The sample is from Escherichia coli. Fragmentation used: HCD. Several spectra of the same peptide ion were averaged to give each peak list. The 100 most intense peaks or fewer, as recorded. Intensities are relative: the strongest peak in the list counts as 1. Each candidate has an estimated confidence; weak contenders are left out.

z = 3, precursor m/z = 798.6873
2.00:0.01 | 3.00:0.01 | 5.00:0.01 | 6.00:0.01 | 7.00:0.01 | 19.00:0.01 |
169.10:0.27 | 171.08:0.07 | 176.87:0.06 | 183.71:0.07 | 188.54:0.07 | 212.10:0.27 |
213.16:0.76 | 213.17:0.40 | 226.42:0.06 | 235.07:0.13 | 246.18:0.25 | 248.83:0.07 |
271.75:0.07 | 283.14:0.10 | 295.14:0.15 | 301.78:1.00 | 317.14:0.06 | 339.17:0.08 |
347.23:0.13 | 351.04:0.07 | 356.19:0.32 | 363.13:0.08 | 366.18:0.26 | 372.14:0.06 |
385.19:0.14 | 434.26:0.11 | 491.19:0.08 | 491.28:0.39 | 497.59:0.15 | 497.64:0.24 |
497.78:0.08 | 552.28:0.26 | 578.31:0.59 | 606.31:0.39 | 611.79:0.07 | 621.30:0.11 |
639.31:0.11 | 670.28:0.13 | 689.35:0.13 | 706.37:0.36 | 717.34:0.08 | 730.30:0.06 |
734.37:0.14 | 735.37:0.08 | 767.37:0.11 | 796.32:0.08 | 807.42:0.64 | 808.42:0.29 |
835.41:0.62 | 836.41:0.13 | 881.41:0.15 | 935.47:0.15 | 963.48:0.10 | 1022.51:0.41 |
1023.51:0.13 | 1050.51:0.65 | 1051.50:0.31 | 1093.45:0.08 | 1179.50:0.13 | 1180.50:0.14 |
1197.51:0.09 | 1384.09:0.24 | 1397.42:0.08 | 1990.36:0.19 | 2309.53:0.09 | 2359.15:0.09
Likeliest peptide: APNTPASGANGDGSM[+15.9949]S[+27.9949]QTQSGSTVK (uncertain, 55%); else APNTPASGANGDGS[+27.9949]M[+15.9949]SQTQSGSTVK (outside chance, 30%); else APNTPASGANGDGSM[+15.9949]SQTQS[+27.9949]GSTVK (outside chance, 5%); else APNTPASGANGDGSM[+15.9949]SQT[+27.9949]QSGSTVK (outside chance, 5%)
The peaks do not settle the modification site.
Interpreted peaks for the leading candidate: {"169.10": "b2", "212.10": "PN internal", "235.07": "SM[+15.9949] internal", "246.18": "y2", "283.14": "b3", "317.14": "TQS internal", "347.23": "y3", "366.18": "b4-H2O", "434.26": "y4", "491.28": "y5", "552.28": "b6", "578.31": "y6", "621.30": "b7-H2O", "639.31": "b7", "689.35": "y7-NH3", "706.37": "y7", "767.37": "b9", "807.42": "y8", "808.42": "y8 iso1", "881.41": "b10", "935.47": "y9", "1050.51": "y10", "1051.50": "y10 iso1", "1093.45": "b13-NH3", "1179.50": "b14-H2O", "1180.50": "b14-NH3", "1197.51": "b14"}